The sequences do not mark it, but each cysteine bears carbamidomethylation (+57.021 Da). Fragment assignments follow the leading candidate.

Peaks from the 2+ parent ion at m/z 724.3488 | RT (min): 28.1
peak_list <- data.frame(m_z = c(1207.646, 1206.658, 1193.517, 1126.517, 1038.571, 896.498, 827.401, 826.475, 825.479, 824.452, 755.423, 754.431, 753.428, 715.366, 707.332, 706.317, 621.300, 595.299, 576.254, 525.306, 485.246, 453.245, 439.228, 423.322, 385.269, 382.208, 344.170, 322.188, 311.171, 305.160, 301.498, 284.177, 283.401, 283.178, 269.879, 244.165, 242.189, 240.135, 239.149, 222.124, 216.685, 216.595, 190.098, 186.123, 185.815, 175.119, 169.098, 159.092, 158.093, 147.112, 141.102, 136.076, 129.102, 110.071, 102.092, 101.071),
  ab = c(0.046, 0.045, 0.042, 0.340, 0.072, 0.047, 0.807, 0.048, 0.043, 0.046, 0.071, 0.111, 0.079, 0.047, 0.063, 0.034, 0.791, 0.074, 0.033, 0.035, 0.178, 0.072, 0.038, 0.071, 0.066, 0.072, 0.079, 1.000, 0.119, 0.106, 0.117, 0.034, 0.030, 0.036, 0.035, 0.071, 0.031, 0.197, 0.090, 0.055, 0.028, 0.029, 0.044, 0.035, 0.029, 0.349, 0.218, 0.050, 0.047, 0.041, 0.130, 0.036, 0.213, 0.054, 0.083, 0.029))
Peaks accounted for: 175.12 = y1, 322.19 = y2, 621.30 = y5, 485.25 = b4, 827.40 = b7, 1126.52 = b10, 158.09 = y1-NH3, 305.16 = y2-NH3, 239.15 = b2-NH3, 595.30 = b5-H2O, 101.07 = Imm-Q
Proposed peptide: VRNDQVDPSDFR (prob. 90%)
Mods: none
Monoisotopic mass: 1446.6852 Da
Precursor neutral mass: 1446.683 Da

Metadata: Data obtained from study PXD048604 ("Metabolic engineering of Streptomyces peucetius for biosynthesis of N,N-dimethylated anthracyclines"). Sample from Streptomyces peucetius subsp. caesius. The sample was digested using trypsin. Acquisition details: instrument Q Exactive HF, fragmentation HCD.